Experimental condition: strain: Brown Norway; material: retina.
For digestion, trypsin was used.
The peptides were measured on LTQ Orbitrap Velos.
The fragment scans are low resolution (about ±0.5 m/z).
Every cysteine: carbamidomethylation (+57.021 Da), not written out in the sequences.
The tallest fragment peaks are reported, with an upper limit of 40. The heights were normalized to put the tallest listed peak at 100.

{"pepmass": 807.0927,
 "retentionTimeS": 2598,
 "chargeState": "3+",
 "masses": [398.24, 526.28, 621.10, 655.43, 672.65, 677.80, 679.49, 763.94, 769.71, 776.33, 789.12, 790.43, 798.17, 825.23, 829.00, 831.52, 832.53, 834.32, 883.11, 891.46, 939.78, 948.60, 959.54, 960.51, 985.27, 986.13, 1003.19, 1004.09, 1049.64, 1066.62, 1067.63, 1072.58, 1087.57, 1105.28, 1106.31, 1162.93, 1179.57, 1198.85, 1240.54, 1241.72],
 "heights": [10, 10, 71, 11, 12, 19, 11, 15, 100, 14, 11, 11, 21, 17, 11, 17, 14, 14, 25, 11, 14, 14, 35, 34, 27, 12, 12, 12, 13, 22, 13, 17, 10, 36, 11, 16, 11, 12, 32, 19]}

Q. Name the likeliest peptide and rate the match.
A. IPWEQVQGQLPALQDAGHLYR 99%

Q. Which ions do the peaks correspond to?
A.
831.52 y7
959.54 y8
1072.58 y9
1240.54 y11
621.10 y11^2
677.80 y12^2
834.32 y15^2
1105.28 y19^2
526.28 b4
1066.62 b9
1179.57 b10
985.27 b18^2
1003.19 y18-H2O^2
1049.64 b9-NH3
769.71 y20^3 or y14^2
1067.63 b9 iso1
1241.72 y11 iso1